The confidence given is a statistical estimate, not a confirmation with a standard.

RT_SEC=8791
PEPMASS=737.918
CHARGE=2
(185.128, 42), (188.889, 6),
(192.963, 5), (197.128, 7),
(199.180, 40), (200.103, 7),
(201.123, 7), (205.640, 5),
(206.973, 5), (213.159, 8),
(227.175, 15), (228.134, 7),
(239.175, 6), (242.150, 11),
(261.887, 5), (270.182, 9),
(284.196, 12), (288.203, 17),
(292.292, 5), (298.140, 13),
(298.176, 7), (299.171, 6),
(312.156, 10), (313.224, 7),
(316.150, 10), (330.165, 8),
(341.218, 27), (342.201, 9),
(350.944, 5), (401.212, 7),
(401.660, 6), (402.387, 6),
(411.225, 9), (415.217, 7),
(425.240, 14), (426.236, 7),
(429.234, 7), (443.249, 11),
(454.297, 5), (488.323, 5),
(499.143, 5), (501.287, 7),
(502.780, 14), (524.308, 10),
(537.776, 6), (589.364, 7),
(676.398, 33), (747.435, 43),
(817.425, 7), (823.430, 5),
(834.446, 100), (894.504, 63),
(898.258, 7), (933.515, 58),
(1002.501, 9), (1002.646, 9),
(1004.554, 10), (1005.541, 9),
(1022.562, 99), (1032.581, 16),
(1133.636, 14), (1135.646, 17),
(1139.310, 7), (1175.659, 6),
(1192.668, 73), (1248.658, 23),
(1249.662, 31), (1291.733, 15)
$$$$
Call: IIDTVVPTNLFSR
Confidence: 0.90
Other candidates: -
Modifications: none
Share of listed intensity explained: 37%
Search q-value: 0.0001
Marked peaks:
834.45: y7
933.52: y8
1032.58: y9
1133.64: y10
1248.66: y11
227.18: b2
342.20: b3
443.25: b4
817.43: y7-NH3
425.24: b4-H2O
524.31: b5-H2O
199.18: a2
298.14: int DTV-H2O
298.18: int VPT
312.16: int IDT-H2O
316.15: int DTV
330.17: int IDT
415.22: int DTVV
426.24: int PTNL
429.23: int IDTV
1249.66: y11 iso1
Probable co-eluting peptide: ALVGIQFASTTVLR (2+, m/z 738.43): b2 185.13, b3 284.20, y2 288.20, b4 341.22, y5 589.36, y6 676.40, y7 747.44, y8 894.50, y9 1022.56, y10 1135.65, y11 1192.67, y12 1291.73

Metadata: The sample was prepared from Chlorobaculum tepidum TLS. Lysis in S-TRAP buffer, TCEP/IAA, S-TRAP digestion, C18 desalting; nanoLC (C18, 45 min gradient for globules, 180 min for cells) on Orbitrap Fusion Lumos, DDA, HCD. The sample: material: whole cell lysate; time: 20 hours post incubation. Proteins were proteolysed with trypsin. Fragmentation by HCD.